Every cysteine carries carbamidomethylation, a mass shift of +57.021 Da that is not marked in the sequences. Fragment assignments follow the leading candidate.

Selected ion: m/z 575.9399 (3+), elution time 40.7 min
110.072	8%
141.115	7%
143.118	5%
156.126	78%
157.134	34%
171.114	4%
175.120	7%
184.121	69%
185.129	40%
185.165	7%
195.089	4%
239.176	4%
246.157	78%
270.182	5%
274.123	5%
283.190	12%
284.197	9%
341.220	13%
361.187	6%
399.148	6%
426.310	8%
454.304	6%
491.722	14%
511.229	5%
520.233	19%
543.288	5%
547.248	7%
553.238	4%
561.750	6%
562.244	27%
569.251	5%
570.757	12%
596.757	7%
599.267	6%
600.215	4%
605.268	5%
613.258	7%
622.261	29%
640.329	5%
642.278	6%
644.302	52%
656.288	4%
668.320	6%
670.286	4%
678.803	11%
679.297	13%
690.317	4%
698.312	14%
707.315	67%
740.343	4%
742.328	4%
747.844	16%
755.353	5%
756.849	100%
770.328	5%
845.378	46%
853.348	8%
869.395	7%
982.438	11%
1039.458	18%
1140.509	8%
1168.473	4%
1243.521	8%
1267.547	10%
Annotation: 175.120 [y1 +R] | 246.157 [y2 +A] | 361.187 [y3 +D] | 547.248 [y5 +GE] | 644.302 [y6 +P] | 845.378 [y8 +SN] | 982.438 [y9 +H] | 491.722 [y9(2+)] | 1039.458 [y10 +G] | 520.233 [y10(2+)] | 1140.509 [y11 +T] | 570.757 [y11(2+)] | 707.315 [y13(2+) +IC] | 511.229 [y10-H2O(2+)] | 561.750 [y11-H2O(2+)] | 562.244 [y11-NH3(2+)] | 698.312 [y13-H2O(2+)] | 143.118 [GI-CO internal] | 171.114 [GI internal] | 195.089 [GH internal] | 270.182 [VGI internal] | 274.123 [IC internal] | 110.072 [H immonium]
Top candidate: [Carbamyl]-LVGICTGHSNPGEDAR
Confidence: almost certain, 99%
Mods: carbamylation on the N-terminus | Error: +4.5 ppm | Bond coverage: 10 of 15 | Protein match: Raftlin (RFTN1, Q14699) | Species: Homo sapiens | Neutral mass: 1724.798 Da | Order not shown by the fragments: L1-G3, I4-C5, S9-N10, G12-E13

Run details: Sample source (organism): Homo sapiens. The spectra were recorded with HCD fragmentation.